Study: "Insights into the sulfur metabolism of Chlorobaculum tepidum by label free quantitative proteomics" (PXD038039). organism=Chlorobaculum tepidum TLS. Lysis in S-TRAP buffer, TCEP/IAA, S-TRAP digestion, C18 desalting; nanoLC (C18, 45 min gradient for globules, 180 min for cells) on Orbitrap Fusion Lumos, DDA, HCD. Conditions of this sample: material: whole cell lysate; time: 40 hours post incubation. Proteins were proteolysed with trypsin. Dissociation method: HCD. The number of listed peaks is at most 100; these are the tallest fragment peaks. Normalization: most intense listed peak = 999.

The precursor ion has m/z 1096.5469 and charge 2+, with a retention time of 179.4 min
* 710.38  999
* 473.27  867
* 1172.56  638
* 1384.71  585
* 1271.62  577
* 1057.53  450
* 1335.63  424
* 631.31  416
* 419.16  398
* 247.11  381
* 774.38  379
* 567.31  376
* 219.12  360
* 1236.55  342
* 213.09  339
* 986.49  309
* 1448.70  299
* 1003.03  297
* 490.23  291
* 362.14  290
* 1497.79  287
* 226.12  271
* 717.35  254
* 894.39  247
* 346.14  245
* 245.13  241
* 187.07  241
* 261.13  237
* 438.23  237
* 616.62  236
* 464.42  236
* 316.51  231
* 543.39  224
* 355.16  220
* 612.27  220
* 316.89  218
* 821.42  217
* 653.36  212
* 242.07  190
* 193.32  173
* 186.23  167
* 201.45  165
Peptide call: M(ox)VDGVLLLVDAFEGPM(ox)PQTK (90%)
PTMs: oxidation on M1 and oxidation on M16
Intensity explained: 65%
Cleavages seen: 10 of 19
Taxon: Chlorobaculum tepidum
Stretches of unproven order: M1-V2, V5-L6, D10-E13, P15-M16, P17-K20
Assigned peaks:
y7-CH4SO: 710.38
y4: 473.27
y11-CH4SO: 1172.56
y13-CH4SO: 1384.71
y12-CH4SO: 1271.62
y10-CH4SO: 1057.53
y12: 1335.63
b6: 631.31
b4: 419.16
b2: 247.11
y7: 774.38
b6-CH4SO: 567.31
a2: 219.12
y11: 1236.55
y9-CH4SO: 986.49
y13: 1448.70
b3: 362.14
y14-CH4SO: 1497.79
y6: 717.35
b4-CH4SO: 355.16
y6-CH4SO: 653.36